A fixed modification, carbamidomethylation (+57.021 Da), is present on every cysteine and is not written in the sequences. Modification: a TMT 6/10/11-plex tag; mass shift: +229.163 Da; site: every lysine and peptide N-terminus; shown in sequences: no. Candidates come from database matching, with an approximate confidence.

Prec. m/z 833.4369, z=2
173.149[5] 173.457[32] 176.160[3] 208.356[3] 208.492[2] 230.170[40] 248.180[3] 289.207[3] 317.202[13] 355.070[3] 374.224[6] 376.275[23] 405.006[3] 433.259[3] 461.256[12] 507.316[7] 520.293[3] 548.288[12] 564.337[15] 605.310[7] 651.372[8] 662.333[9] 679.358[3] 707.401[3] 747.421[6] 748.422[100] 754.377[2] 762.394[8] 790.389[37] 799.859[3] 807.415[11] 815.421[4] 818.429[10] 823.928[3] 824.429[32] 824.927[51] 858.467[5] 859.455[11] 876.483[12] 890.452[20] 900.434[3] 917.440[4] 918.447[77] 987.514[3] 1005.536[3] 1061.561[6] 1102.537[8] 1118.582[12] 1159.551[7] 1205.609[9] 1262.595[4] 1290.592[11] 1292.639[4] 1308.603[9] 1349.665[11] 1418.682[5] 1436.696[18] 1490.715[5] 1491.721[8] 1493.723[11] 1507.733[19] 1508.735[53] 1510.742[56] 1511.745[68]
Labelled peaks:
ion	m/z
y5	748.42
b8	918.45
precursor-NH3^2	824.93
cleaved tag	230.17
b7	790.39
precursor-H2O^2	824.43
y1	376.28
a8	890.45
y3	564.34
b1	317.20
y6	876.48
b3	461.26
b4	548.29
y9	1118.58
b12	1290.59
y12	1349.67
y6-NH3	859.46
y10	1205.61
b6	662.33
y4	651.37
a7	762.39
b10	1102.54
y2	507.32
b5	605.31
b11	1159.55
y8	1061.56
b2	374.22
y6-H2O	858.47
a12	1262.60
y11	1292.64
y7-NH3	987.51
a1	289.21
a3	433.26
b8-H2O	900.43
a4	520.29
Top hit: SGSSGGQQPSGMK
Conf.: very high
Not ruled out: n/a
Modifications: only the fixed ones
Molecular formula: C62[13C]8H118N18[15N]2O24S
Calculated mass: 1664.8558 Da
Share of listed intensity explained: 62%
Neutral mass: 1664.859 Da
Order not fixed by the main ion series: none

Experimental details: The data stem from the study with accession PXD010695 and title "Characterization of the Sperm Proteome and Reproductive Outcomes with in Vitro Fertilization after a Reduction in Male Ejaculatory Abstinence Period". The material is from Homo sapiens. Sample conditions: material: sperm from semen; clinical group: normal. Digestion protease: trypsin. Which instrument and fragmentation? Orbitrap Fusion and HCD.